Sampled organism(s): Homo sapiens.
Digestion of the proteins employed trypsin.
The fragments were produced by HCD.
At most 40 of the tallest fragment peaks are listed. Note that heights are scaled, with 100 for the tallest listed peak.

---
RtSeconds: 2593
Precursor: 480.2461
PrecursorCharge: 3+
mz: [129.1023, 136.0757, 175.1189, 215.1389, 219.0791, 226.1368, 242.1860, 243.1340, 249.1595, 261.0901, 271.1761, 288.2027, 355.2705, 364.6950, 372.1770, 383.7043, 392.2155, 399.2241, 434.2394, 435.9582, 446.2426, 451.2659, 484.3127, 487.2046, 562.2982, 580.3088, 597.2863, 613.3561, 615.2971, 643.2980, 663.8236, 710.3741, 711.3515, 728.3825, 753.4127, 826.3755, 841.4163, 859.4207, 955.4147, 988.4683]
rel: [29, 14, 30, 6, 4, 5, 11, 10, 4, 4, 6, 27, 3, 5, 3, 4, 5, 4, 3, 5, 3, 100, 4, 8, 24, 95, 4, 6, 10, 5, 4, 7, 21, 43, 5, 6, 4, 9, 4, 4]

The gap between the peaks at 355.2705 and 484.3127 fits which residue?
The spacing of 129.0422 matches glutamate (E), whose residue mass is 129.0426.

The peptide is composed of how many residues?
The peptide has 11 residues.

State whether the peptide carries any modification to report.
No reportable modification.

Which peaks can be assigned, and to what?
136.0757 immonium Y, 175.1189 y(1), 215.1389 internal LE-CO, 226.1368 y(3) 2+, 242.1860 b(2), 243.1340 internal LE, 261.0901 internal ME, 271.1761 y(2)-NH3, 288.2027 y(2), 355.2705 b(3), 364.6950 b(6) 2+, 372.1770 internal LEE, 434.2394 y(3)-NH3, 451.2659 y(3), 484.3127 b(4), 487.2046 internal LEED, 562.2982 y(4)-H2O, 580.3088 y(4), 613.3561 b(5), 710.3741 b(6)-H2O, 711.3515 y(5), 728.3825 b(6), 826.3755 y(6), 841.4163 b(7)-H2O, 859.4207 b(7), 955.4147 y(7), 988.4683 b(8)

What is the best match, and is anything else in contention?
LKLEEDMEYLR
Confidence: 95%

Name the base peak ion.
Identity of m/z 451.2659: y(3) - the last 3 residues (YLR), charge 1+.

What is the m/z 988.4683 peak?
The ion b(8) accounts for m/z 988.4683: the first 8 residues (LKLEEDME), charge 1+.

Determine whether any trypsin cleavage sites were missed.
1 altogether: after K2.

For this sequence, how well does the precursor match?
The calculated value is m/z 480.2464, and the resulting error is -0.6 ppm.